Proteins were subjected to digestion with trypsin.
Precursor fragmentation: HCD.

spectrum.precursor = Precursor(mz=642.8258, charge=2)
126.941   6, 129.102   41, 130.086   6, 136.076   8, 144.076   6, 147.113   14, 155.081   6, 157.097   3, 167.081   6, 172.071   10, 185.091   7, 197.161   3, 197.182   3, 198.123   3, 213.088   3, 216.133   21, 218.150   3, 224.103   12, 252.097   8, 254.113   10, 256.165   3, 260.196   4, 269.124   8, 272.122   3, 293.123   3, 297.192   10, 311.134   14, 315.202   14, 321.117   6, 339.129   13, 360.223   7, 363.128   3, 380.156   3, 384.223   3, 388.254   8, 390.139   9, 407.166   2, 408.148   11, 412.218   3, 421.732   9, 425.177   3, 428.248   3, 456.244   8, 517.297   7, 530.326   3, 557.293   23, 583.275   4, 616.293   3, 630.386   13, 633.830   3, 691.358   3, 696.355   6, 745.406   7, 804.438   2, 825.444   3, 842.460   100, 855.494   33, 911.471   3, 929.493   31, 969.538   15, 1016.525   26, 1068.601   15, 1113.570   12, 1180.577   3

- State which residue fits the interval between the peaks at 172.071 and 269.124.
  The residue mass of proline (P) is 97.053, which matches the gap of 97.053.

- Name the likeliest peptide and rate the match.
  #1 NGPSSPDLEQLK | 0.99

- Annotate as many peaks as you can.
  129.102,y1-H2O
130.086,y1-NH3
144.076,a2
147.113,y1
155.081,GP internal
157.097,PS-CO internal
167.081,PS-H2O internal
172.071,b2
185.091,PS internal
213.088,PD internal
252.097,b3-NH3
254.113,PSS-H2O internal
260.196,y2
269.124,b3
272.122,PSS internal
339.129,b4-NH3
388.254,y3
421.732,y7++
425.177,b5-H2O
456.244,y8-H2O++
517.297,y4
557.293,y10++
583.275,PDLEQ internal
630.386,y5
696.355,PDLEQL internal
745.406,y6
842.460,y7
929.493,y8
1016.525,y9
1113.570,y10

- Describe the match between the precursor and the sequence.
  A theoretical m/z of 642.8251 puts the error at +1.0 ppm.

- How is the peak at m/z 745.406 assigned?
  m/z 745.406 is labelled y6, which refers to the last 6 residues (DLEQLK), charge 1+.

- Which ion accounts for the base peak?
  The peak at m/z 842.460 belongs to y7, i.e. the last 7 residues (PDLEQLK), charge 1+.

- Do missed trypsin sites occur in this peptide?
  No missed cleavages.